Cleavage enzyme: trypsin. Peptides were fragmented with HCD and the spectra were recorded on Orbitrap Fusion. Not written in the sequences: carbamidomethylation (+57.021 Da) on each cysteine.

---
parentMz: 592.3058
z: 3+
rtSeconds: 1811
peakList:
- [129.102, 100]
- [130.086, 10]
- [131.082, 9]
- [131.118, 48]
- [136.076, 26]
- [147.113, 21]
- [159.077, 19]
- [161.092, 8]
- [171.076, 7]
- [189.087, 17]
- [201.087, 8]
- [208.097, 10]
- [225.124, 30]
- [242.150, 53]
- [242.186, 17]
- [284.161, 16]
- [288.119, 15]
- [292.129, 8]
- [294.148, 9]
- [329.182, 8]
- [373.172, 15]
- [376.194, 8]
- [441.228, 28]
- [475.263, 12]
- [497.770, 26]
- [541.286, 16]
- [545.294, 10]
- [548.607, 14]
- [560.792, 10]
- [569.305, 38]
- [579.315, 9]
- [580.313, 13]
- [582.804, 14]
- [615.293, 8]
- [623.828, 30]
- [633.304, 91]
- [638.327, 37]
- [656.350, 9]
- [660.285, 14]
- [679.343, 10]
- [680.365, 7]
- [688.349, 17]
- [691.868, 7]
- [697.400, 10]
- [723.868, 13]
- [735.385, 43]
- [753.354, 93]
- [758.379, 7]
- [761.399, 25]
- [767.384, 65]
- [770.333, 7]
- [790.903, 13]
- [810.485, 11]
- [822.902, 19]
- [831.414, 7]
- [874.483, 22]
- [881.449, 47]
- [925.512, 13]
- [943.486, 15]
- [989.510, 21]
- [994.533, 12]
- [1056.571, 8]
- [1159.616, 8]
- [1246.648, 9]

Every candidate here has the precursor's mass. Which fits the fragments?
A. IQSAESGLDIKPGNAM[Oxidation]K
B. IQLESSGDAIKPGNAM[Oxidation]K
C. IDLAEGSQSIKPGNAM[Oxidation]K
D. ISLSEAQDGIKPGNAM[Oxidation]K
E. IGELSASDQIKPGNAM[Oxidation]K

A - IQSAESGLDIKPGNAM[Oxidation]K. Number of matched b and y ions: 16 for A, 8 for B, 7 for C, 6 for D and 7 for E.

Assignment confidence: near certain
Annotated peaks: y(1)-H2O+ = 129.10, y(6)+ = 633.30, y(15)++ = 767.38, b(2)+ = 242.15, y(15)-CH4SO++ = 735.39, y(6)-CH4SO+ = 569.31, y(12)++ = 623.83, b(2)-NH3+ = 225.12, y(7)+ = 761.40, y(8)+ = 874.48, y(9)+ = 989.51, y(1)+ = 147.11, y(16)-NH3++ = 822.90, y(13)++ = 688.35, SGLD internal = 373.17, SAE internal = 288.12, y(14)++ = 723.87, y(9)-CH4SO+ = 925.51, y(11)++ = 580.31, y(8)-CH4SO+ = 810.49, y(7)-CH4SO+ = 697.40, y(1)-NH3+ = 130.09, y(13)-H2O++ = 679.34, y(12)+ = 1246.65, y(13)-CH4SO++ = 656.35, y(2)+ = 294.15, b(3)+ = 329.18, y(11)+ = 1159.62, y(14)-CH4SO++ = 691.87, y(16)++ = 831.41, y(15)-H2O++ = 758.38